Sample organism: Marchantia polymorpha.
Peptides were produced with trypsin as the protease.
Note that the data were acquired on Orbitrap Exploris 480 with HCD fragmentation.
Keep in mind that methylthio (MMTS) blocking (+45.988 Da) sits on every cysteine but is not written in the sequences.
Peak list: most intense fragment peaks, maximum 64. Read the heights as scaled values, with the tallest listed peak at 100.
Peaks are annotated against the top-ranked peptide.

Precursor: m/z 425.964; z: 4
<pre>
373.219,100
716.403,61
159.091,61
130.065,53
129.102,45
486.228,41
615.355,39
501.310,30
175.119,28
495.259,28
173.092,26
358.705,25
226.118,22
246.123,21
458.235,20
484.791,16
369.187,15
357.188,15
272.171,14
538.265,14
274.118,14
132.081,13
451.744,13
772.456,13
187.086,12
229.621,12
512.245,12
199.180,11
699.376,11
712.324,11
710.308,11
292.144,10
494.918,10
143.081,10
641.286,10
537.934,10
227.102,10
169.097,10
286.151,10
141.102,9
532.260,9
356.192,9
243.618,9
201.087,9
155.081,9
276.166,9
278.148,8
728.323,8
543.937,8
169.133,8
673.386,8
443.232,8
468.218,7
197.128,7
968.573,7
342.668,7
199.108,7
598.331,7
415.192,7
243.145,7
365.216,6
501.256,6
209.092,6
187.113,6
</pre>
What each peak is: {"imm W": 159.09, "a2": 173.09, "y1": 175.12, "y3 2+": 187.11, "int. PT": 199.11, "b2": 201.09, "int. EP-H2O": 209.09, "int. EP": 227.10, "int. NK": 243.15, "b4 2+": 243.62, "int. SW-CO": 246.12, "int. SW": 274.12, "y2": 276.17, "int. ER": 286.15, "b5 2+": 292.14, "y3-NH3": 356.19, "b3": 357.19, "y6 2+": 358.71, "y3": 373.22, "int. ERE": 415.19, "y7-NH3 2+": 443.23, "y7 2+": 451.74, "a4": 458.24, "b4-H2O": 468.22, "b4": 486.23, "y8 2+": 495.26, "y4": 501.31, "int. EREP": 512.25, "y13 3+": 543.94, "y5-NH3": 598.33, "y5": 615.36, "y6-NH3": 699.38, "b6": 712.32, "y6": 716.40}
Candidates:
1) AEREPESWTNKPTR: very high
Mods: none; Formula: C72H113N23O25; Calculated mass: 1699.8278 Da; Bonds covered: 13 of 13; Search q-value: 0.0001; Observed mass: 1699.827 Da